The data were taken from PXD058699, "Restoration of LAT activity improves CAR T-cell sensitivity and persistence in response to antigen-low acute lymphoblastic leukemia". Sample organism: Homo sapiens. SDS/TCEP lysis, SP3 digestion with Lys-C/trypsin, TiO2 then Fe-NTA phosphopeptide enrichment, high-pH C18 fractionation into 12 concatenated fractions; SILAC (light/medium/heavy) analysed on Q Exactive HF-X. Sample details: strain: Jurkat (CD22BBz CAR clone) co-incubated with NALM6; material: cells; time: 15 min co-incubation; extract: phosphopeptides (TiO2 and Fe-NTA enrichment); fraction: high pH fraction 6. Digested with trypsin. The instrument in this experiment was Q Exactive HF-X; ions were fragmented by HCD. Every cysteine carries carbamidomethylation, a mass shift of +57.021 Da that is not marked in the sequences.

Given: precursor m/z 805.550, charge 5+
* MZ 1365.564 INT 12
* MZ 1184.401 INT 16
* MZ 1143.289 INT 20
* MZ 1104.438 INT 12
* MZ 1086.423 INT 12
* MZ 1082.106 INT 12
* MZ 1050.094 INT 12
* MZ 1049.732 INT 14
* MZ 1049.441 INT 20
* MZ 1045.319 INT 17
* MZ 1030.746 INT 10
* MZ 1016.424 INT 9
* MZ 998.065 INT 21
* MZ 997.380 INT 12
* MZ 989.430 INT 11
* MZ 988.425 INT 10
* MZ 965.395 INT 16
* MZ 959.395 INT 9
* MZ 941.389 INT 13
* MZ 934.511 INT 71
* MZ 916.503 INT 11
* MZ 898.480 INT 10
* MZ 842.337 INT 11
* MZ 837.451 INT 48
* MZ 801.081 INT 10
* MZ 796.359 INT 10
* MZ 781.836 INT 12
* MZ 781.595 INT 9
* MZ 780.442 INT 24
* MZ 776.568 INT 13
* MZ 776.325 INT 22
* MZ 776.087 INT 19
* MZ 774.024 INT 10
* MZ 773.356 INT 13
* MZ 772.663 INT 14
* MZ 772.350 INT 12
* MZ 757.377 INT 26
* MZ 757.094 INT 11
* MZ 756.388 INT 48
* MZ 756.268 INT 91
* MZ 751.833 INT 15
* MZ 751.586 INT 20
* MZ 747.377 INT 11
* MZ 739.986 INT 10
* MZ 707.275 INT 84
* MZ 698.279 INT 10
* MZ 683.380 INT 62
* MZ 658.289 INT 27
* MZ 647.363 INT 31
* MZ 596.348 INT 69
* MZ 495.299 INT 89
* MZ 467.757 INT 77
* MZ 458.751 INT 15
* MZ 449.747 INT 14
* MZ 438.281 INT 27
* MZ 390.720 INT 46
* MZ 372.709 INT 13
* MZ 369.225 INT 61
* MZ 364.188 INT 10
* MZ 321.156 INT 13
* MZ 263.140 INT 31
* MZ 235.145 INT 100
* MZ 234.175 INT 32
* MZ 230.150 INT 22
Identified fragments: 438.281: y4, 495.299: y5, 596.348: y6, 683.380: y7, 780.442: y8, 390.720: y8^2+, 837.451: y9, 934.511: y10, 467.757: y10^2+, 263.140: b2, 364.188: b3, 989.430: b8, 1030.746: b26^3+, 1082.106: b28^3+, 916.503: y10-H2O, 458.751: y10-H2O^2+, 747.377: y15-NH3^2+, 235.145: a2, 234.175: internal TK[Label:2H(4)]
Proposed peptides:
* YVTK[Label:2H(4)]PNS[Phospho]DDEDDGDEK[Label:2H(4)]EDDEEDK[Label:2H(4)]DDVPGPSTGGSLR[Label:13C(6)], 80%
* YVT[Phospho]K[Label:2H(4)]PNSDDEDDGDEK[Label:2H(4)]EDDEEDK[Label:2H(4)]DDVPGPSTGGSLR[Label:13C(6)], 5%
From protein: Ubiquitin carboxyl-terminal hydrolase 11 (USP11, P51784)
Residues: 642-677